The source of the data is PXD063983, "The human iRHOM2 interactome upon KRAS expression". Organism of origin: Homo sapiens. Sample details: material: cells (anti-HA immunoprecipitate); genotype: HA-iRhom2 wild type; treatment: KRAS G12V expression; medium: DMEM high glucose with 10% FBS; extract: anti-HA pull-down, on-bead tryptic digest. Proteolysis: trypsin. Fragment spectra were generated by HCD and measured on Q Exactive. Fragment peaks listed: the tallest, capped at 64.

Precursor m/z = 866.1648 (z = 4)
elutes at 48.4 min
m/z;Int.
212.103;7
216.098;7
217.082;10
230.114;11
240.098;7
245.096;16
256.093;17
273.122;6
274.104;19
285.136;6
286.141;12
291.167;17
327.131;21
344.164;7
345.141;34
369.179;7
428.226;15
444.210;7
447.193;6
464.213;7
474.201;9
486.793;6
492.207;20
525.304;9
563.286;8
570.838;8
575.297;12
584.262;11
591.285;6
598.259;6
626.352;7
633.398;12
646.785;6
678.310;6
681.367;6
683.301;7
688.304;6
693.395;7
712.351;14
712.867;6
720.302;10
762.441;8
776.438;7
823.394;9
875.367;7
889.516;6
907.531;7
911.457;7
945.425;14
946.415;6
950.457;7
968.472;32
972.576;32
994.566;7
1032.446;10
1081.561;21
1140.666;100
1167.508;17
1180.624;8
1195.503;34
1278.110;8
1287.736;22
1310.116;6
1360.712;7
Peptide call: LGDTQQSIPGNEERFDSYPM(+15.99)VLGAQHFHSGK
Confidence: 90%
Other candidates: none in contention
PTMs: oxidation on M20 | Chemical formula: C150H225N43O50S | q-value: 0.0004 | Protein's organism: Homo sapiens
Annotation: 291.167 -> y3, 428.226 -> y4, 575.297 -> y5, 712.351 -> y6, 911.457 -> y8, 968.472 -> y9, 1081.561 -> y10, 1180.624 -> y11, 712.867 -> y13^2, 1310.116 -> y23^2, 286.141 -> b3, 823.394 -> y7-NH3, 950.457 -> y9-H2O, 1360.712 -> y13-CH4SO, 1278.110 -> y23-CH4SO^2, 369.179 -> b4-H2O, 256.093 -> internal GDT-H2O, 274.104 -> internal GDT, 327.131 -> internal DTQ-H2O, 344.164 -> internal PM(+15.99)V, 345.141 -> internal DTQ